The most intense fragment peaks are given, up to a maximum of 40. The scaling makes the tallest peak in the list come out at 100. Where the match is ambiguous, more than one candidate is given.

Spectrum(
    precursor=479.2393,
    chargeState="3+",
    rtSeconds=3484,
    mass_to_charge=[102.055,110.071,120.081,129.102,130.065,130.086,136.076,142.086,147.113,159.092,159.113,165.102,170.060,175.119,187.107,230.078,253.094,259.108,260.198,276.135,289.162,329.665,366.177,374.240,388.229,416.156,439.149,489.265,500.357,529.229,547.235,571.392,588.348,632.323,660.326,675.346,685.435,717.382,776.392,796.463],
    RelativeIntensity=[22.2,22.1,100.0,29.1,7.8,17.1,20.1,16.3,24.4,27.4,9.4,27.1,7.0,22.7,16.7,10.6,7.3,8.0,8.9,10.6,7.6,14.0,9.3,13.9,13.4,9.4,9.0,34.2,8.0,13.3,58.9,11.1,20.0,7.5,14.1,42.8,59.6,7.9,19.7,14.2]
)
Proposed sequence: K[Carboxymethyl]SASDLTWDNLK
Posterior probability: 75%
Lower-ranked matches: nothing close
Neutral mass: 1434.696 Da
Fragment ions: 129.102 y1-H2O; 130.086 y1-NH3; 147.113 y1; 159.092 immonium W; 159.113 a1; 260.198 y2; 329.665 y5-NH3++; 374.240 y3; 416.156 int(WDN); 489.265 y4; 529.229 b5-H2O; 547.235 b5; 632.323 a6; 660.326 b6; 675.346 y5; 776.392 y6

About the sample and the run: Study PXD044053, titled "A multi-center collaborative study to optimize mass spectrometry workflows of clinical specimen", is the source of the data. Species sampled: Homo sapiens. The protease used was trypsin. Note that fragmentation was by HCD.